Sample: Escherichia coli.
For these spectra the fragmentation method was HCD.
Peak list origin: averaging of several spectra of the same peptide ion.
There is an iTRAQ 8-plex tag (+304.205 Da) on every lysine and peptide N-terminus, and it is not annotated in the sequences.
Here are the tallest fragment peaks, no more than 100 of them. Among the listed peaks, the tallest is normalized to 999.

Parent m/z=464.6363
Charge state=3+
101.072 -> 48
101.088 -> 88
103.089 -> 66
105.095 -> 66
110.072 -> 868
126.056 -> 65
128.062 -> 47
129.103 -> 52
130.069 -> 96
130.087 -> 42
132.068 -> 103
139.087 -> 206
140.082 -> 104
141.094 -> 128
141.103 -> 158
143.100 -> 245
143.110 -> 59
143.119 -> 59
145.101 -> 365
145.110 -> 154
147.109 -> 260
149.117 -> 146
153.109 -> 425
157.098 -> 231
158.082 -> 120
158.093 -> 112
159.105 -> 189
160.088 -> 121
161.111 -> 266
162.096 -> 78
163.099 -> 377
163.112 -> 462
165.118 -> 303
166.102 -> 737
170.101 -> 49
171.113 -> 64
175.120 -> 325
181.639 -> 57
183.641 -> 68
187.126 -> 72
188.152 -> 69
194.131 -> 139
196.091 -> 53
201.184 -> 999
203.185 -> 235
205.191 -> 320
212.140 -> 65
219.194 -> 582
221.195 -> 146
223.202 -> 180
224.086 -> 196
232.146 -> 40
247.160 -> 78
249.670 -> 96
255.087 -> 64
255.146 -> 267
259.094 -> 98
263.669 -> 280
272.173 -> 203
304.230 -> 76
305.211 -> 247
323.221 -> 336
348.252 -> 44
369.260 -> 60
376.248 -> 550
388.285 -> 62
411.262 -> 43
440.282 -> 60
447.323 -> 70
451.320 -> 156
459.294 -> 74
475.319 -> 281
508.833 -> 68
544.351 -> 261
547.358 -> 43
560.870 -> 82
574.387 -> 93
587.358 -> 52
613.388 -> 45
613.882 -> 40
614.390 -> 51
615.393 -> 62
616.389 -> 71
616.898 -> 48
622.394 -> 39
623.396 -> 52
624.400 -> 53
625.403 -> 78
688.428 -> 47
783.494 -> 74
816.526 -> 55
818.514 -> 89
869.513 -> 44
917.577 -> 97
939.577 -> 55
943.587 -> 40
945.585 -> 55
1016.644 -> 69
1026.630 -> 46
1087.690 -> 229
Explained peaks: 175.120 is y1 +R | 272.173 is y2 +P | 818.514 is y4 +NK | 917.577 is y5 +V | 459.294 is y5^2 | 1016.644 is y6 +V | 508.833 is y6^2 | 376.248 is b1 +A | 475.319 is b2 +V | 574.387 is b3 +V | 688.428 is b4 +N | 560.870 is b5^2 +K | 158.093 is y1-NH3 | 255.146 is y2-NH3 | 348.252 is a1 | 447.323 is a2 | 305.211 is intact tag
Rank 1: AVVNKPR
P(correct): 99%
Theoretical neutral mass: 1390.8870 Da
Cleavages seen: 6 of 6
Taxon: Escherichia coli